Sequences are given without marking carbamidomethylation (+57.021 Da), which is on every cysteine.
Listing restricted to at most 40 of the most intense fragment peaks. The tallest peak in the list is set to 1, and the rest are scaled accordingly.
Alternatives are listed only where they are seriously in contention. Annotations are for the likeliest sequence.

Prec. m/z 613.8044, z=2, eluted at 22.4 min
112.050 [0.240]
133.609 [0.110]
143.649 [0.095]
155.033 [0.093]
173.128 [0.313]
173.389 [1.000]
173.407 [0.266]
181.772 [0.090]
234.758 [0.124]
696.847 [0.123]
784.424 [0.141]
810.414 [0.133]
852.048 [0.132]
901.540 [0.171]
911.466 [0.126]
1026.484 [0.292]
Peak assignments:
- y8+, 810.414
- y9+, 911.466
- y10+, 1026.484
- a2+, 173.128
Call: SIDTSAAEAHPK
Confidence: highly likely
Monoisotopic mass: 1225.5939 Da; Error: +0.3 ppm; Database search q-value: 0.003; Protein match: Carbon monoxide dehydrogenase large chain (cutL2, A0A0D8FV27); Neutral mass: 1225.594 Da; Stretches of unproven order: S1-I2, S5-K12

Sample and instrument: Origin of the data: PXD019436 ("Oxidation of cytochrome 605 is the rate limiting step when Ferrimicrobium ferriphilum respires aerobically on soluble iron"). Species: Ferrimicrobium acidiphilum DSM 19497. Sample conditions: run type: fraction series; strain: DSM 19497; material: cells; fraction: basic reverse phase fraction 08. Digestion: trypsin. Instrument: Orbitrap Fusion, HCD.